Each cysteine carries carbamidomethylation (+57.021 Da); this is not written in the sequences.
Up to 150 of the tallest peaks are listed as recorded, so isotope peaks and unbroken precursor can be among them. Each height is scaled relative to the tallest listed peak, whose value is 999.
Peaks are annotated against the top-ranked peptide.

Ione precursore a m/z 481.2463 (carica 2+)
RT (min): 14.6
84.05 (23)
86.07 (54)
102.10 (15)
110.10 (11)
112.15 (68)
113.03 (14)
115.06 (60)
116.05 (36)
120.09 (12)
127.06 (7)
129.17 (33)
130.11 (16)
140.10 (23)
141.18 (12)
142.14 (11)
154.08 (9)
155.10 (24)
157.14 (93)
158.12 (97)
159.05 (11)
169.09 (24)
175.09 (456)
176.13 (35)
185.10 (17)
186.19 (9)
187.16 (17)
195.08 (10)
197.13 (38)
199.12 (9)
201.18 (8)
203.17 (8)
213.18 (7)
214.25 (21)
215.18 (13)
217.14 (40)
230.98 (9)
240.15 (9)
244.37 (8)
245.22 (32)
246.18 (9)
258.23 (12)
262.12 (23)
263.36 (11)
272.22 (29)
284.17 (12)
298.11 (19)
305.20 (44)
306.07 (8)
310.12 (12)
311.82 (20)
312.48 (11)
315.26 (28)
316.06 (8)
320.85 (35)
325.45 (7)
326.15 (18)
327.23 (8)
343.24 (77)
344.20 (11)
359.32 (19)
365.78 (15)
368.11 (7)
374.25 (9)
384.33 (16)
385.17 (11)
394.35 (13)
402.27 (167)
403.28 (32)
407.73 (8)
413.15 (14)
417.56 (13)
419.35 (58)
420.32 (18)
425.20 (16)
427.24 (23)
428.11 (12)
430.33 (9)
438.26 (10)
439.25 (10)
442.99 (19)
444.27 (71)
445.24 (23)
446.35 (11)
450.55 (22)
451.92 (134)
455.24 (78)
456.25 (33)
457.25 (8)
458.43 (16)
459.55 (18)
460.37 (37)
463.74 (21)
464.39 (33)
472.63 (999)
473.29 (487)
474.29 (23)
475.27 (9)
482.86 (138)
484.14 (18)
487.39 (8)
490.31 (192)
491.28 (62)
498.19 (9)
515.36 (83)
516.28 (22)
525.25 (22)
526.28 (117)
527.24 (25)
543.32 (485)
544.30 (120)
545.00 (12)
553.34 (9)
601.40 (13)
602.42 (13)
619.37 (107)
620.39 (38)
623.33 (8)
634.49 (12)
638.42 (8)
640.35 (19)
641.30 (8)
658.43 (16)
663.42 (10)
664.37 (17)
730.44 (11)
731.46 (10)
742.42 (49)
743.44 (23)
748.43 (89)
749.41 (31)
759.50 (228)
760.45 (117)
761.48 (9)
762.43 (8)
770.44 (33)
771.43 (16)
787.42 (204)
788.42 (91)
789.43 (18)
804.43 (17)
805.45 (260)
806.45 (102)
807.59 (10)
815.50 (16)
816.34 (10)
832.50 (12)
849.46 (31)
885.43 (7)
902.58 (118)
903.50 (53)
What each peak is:
175.09 → y1 +R
419.35 → y3 +PF
490.31 → y4 +A
619.37 → y5 +E
748.43 → y6 +E
805.45 → y7 +G
214.25 → b2 +RG
343.24 → b3 +E
543.32 → b5 +EA
787.42 → b7 +PF
157.14 → y1-H2O
158.12 → y1-NH3
305.20 → y2-NH3
402.27 → y3-NH3
197.13 → b2-NH3
455.24 → b4-NH3
525.25 → b5-H2O
526.28 → b5-NH3
770.44 → b7-NH3
129.17 → a1
315.26 → a3
444.27 → a4
515.36 → a5
472.63 → precursor-H2O^2
420.32 → y3+i
491.28 → y4+i
527.24 → b5-NH3+i
544.30 → b5+i
620.39 → y5+i
749.41 → y6+i
771.43 → b7-NH3+i
806.45 → y7+i
Top candidate: RGEEAPFR, confident, 99%
PTMs: none
Calculated monoisotopic mass: 960.4777 Da
Matched intensity: 57%
Bond coverage: 6 of 7
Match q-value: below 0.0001
Order not fixed by the main ion series: P6-F7

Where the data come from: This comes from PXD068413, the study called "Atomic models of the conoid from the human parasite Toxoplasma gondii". This one is from Toxoplasma gondii. The digesting enzyme was trypsin. Measured on Orbitrap Eclipse. MS2 resolution: low (0.5 m/z tolerance).